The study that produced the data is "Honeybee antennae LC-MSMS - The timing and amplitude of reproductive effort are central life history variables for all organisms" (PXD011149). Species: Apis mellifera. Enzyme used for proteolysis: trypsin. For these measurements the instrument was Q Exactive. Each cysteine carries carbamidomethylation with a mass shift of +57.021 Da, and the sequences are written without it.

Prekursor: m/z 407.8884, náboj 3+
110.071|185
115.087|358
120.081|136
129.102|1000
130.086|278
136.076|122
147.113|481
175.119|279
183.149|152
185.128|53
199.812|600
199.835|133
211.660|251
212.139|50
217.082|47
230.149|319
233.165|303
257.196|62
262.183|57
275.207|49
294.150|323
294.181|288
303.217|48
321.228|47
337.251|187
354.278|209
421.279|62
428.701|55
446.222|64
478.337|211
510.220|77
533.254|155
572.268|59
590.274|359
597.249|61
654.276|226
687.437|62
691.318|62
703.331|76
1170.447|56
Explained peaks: 147.113 y1 +K, 294.150 y2 +M[Oxidation], 510.220 y4 +TD, 597.249 y5 +S, 654.276 y6 +G, 257.196 b2 +KK, 129.102 b2^2+, 130.086 y1-NH3, 230.149 y2-CH4SO, 446.222 y4-CH4SO, 533.254 y5-CH4SO, 590.274 y6-CH4SO
Best hit: KKPLTGSTDM[Oxidation]K (99%)
Modified residues: oxidation on M10
Calculated mass: 1220.6435 Da
Order not shown by the fragments: P3-T5, T8-D9